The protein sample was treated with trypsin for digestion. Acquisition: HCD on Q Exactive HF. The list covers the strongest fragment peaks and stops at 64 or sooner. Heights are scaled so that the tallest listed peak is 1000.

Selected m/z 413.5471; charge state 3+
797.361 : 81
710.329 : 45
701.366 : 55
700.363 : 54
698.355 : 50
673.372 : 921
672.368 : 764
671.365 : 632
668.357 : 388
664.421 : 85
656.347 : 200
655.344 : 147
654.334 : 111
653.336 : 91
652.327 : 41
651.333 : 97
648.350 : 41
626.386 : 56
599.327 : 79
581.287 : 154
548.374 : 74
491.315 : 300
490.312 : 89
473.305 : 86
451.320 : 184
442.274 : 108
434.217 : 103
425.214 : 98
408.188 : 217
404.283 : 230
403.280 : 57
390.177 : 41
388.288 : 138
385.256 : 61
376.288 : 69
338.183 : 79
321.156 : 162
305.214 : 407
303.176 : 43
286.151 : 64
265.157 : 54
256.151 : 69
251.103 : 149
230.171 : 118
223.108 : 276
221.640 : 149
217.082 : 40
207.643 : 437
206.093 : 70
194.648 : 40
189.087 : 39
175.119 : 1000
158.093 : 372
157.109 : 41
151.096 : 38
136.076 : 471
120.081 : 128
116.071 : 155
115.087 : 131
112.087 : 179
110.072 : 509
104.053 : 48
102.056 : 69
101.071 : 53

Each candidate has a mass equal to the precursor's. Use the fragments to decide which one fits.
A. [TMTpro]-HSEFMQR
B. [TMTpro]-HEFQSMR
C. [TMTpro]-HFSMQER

A ([TMTpro]-HSEFMQR). Match counts for b and y ions: 9 for A, 4 for B and 4 for C.

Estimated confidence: 0.99
Ion assignments:
mz,ion
175.12,y1
110.07,immonium H
305.21,whole tag
158.09,y1-NH3
112.09,immonium R-NH3
581.29,y4
221.64,b1^2
120.08,immonium F
442.27,b1
434.22,y3
797.36,y6
256.15,b2-H2O^2
102.06,immonium E
286.15,y2-NH3
265.16,b2^2
101.07,immonium Q
104.05,immonium M
710.33,y5
303.18,y2
157.11,y1-H2O
390.18,y6-H2O^2